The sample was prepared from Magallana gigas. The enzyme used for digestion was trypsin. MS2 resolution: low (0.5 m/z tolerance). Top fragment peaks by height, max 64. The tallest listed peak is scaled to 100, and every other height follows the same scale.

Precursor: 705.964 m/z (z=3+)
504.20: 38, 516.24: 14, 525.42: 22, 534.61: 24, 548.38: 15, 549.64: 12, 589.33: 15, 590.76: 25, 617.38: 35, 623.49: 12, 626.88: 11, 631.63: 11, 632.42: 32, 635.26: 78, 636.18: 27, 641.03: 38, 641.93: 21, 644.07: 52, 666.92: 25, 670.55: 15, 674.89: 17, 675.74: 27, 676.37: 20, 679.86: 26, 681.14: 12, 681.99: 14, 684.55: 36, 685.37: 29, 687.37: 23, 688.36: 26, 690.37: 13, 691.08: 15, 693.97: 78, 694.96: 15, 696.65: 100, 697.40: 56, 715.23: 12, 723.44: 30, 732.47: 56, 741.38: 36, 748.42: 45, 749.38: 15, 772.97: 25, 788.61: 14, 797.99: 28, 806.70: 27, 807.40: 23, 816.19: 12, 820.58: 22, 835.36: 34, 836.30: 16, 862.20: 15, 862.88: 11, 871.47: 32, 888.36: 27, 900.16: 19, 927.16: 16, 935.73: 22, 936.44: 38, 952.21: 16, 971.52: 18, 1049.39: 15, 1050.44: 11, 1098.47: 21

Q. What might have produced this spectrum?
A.
- TFHDDSMSGAMTSIMEEAR | 99%

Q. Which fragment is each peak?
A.
mz,ion
504.20,y4
525.42,b10^2 or y9-H2O^2
590.76,b11^2
635.26,y5
636.18,y5 M+1
684.55,b13^2
732.47,b14-H2O^2
741.38,b14^2
748.42,y6
749.38,y6 M+1
835.36,y7
836.30,y7 M+1
871.47,b16^2
936.44,y8
971.52,b18^2
1049.39,b10
1050.44,b10 M+1